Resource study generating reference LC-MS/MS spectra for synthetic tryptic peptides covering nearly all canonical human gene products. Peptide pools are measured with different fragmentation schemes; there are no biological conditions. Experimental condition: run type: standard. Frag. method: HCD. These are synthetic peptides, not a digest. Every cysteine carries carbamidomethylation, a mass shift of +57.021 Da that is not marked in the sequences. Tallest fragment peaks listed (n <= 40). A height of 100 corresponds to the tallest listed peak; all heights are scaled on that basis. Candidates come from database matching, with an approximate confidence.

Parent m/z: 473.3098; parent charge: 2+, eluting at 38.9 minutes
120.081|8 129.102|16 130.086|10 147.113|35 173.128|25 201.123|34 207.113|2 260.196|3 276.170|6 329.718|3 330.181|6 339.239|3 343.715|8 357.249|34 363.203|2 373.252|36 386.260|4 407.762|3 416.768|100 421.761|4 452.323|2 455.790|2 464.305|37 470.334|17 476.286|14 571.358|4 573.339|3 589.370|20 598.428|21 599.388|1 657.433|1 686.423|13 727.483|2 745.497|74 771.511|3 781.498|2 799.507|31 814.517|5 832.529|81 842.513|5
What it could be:
  ISFKIPIK - secure, 99%
Chemical formula: C47H80N10O10; Theoretical neutral mass: 944.6059 Da; Cleavages seen: 7 of 7; Residues the ladder does not order: none
Fragment matches: 120.081: immonium F; 129.102: y1-H2O; 130.086: y1-NH3; 147.113: y1; 173.128: a2; 201.123: b2; 260.196: y2; 276.170: internal-FK; 330.181: b3-H2O; 339.239: y3-H2O; 343.715: b6++; 357.249: y3; 363.203: internal-SFK; 373.252: y6++; 407.762: y7-H2O++; 416.768: y7++; 452.323: y4-H2O; 464.305: parent-H2O++; 470.334: y4; 476.286: b4; 571.358: b5-H2O; 589.370: b5; 598.428: y5; 686.423: b6; 745.497: y6; 771.511: a7; 781.498: b7-H2O; 799.507: b7; 814.517: y7-H2O; 832.529: y7